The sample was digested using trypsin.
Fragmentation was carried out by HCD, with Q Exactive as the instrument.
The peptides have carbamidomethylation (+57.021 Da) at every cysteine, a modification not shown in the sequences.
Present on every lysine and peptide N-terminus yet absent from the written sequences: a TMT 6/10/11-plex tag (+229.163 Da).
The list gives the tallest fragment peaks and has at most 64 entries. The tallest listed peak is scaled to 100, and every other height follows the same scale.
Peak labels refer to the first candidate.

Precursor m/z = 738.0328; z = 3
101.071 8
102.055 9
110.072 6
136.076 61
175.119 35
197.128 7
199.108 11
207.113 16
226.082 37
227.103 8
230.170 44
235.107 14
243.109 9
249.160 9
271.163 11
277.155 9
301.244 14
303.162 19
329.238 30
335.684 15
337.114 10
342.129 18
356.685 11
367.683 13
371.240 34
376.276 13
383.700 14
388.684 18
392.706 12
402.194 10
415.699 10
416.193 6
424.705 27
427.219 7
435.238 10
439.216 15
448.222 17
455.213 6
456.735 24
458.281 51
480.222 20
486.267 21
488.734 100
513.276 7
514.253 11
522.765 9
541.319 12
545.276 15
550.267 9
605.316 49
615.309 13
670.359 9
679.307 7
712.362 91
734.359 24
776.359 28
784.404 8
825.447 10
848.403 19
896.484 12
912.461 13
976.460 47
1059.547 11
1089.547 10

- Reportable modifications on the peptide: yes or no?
  The answer is yes: oxidation on M3 and oxidation on M15.

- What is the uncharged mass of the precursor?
  In daltons, 2211.077, from (m/z − 1.00728) × 3.

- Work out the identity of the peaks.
  175.119: y1+, 435.238: y3+, 550.267: y4+, 679.307: y5+, 776.359: y6+, 388.684: y6++, 329.238: b1+, 458.281: b2+, 605.316: b3+, 734.359: b4+, 848.403: b5+, 976.460: b6+, 1089.547: b7+, 371.240: y3-CH4SO+, 486.267: y4-CH4SO+, 615.309: y5-CH4SO+, 712.362: y6-CH4SO+, 356.685: y6-CH4SO++, 825.447: y7-CH4SO+, 896.484: y8-CH4SO+, 1059.547: y9-CH4SO+, 541.319: b3-CH4SO+, 670.359: b4-CH4SO+, 784.404: b5-CH4SO+, 912.461: b6-CH4SO+, 301.244: a1+, 342.129: int. PED, 455.213: int. IPED, 101.071: Q immonium, 102.055: E immonium, 136.076: Y immonium, 230.170: tag ion

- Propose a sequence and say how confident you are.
  VEM[Oxidation]ENQIYAIPEDIM[Oxidation]R (99%)

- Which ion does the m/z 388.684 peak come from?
  Assignment for m/z 388.684: y6++, i.e. the last 6 residues (PEDIMR), charge 2+.

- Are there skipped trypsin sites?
  It has none.

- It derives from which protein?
  Hexokinase-2 (Hk2, O08528), residues 105 to 120.